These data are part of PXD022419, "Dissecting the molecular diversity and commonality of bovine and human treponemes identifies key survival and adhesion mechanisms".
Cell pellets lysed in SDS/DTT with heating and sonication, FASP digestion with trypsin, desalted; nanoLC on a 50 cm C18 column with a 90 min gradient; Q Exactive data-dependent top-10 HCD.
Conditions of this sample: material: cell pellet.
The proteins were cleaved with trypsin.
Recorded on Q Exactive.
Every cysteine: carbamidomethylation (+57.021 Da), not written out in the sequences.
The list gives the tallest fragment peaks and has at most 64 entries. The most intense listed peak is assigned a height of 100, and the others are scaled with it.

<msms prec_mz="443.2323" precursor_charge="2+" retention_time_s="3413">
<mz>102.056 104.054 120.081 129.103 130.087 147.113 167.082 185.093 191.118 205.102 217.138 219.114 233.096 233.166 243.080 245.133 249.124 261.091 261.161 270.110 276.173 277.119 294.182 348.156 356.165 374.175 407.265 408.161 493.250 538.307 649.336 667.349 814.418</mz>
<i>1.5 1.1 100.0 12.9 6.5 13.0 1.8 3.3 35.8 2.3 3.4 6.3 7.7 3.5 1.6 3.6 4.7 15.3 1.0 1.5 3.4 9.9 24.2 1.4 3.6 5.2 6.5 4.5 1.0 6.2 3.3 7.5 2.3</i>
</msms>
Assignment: AFEMLFK
P(correct): 0.99
Calculated monoisotopic mass: 884.4466 Da; Explained intensity: 97%; Protein match: Uracil phosphoribosyltransferase (upp, A0A0B7GS01); Residues: 116-122; Stretches of unproven order: none
Fragment annotation: imm. E at 102.056, imm. M at 104.054, imm. F at 120.081, y1-H2O at 129.103, y1-NH3 at 130.087, y1 at 147.113, a2 at 191.118, internal-ML-CO at 217.138, b2 at 219.114, internal-EM-CO at 233.096, internal-LF-CO at 233.166, internal-EM-H2O at 243.080, internal-ML at 245.133, internal-FE-CO at 249.124, internal-EM at 261.091, internal-LF at 261.161, y2-H2O at 276.173, internal-FE at 277.119, y2 at 294.182, b3 at 348.156, internal-EML-H2O at 356.165, internal-EML at 374.175, y3 at 407.265, internal-FEM at 408.161, y4 at 538.307, y5-H2O at 649.336, y5 at 667.349, y6 at 814.418